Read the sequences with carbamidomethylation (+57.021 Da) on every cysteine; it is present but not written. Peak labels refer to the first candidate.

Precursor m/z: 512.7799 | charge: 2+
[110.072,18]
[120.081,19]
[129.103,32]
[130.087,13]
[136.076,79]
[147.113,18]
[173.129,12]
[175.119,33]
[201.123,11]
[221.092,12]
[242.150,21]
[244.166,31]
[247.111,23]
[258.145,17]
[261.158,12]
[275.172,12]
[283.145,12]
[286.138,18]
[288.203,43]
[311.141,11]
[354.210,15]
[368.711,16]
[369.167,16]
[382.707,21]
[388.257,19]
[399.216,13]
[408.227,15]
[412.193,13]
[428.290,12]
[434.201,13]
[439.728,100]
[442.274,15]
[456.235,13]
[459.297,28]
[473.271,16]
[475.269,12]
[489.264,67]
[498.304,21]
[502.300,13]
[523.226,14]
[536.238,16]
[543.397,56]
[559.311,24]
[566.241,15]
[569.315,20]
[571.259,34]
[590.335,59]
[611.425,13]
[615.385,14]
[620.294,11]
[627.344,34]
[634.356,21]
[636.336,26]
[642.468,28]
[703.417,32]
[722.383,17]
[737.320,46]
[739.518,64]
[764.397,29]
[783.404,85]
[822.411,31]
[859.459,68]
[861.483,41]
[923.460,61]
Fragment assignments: 147.11 = y(1) | 275.17 = y(2) | 388.26 = y(3) | 459.30 = y(4) | 590.34 = y(5) | 703.42 = y(6) | 861.48 = y(8) | 221.09 = b(2) | 129.10 = y(1)-H2O | 130.09 = y(1)-NH3 | 258.15 = y(2)-NH3 | 136.08 = imm Y
Proposed sequence: YGTLMALQK, probability 0.99
Modified residues: none; Chemical formula: C46H77N11O13S; Precursor error: +2.9 ppm; Share of listed intensity explained: 21%; Bond coverage: 8 of 8

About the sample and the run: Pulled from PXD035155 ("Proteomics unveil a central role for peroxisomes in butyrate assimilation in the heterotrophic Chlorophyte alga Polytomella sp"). Sample species: Polytomella sp. SAG 198.80. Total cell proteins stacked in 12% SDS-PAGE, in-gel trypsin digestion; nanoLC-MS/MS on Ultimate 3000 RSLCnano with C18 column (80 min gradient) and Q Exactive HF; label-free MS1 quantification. Sample details: strain: SAG 198.80; material: cells; medium: HBP medium with butyrate (1 gC/L); time: exponential growth phase. Cleavage enzyme: trypsin. Measured on Q Exactive HF.